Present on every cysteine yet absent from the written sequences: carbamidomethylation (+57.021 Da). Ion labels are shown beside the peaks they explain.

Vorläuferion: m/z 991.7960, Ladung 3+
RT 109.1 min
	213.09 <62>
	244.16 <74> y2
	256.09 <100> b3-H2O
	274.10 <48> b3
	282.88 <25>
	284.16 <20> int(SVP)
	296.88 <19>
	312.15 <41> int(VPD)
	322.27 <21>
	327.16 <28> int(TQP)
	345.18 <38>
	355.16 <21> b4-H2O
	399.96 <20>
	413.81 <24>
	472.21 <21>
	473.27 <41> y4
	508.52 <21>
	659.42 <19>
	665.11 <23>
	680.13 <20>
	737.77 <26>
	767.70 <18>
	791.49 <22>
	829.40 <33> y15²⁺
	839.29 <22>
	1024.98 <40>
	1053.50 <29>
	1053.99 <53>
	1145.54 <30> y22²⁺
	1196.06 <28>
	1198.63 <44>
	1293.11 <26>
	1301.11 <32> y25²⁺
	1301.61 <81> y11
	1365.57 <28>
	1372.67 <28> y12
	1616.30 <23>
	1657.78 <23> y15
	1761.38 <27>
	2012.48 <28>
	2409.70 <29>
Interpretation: ADSVPDVNAGAGFDLGDALEDRAEDTQPK, 0.90
Mods: none
Error: +0.9 ppm
Bonds covered: 8 of 28
Species: Sparus aurata
Observed mass: 2972.366 Da

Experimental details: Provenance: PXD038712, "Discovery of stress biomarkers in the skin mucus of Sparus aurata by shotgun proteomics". Species: Sparus aurata. Experimental condition: material: skin mucus; treatment: hypoxia. Protease used: trypsin. The mass spectrometer was Q Exactive.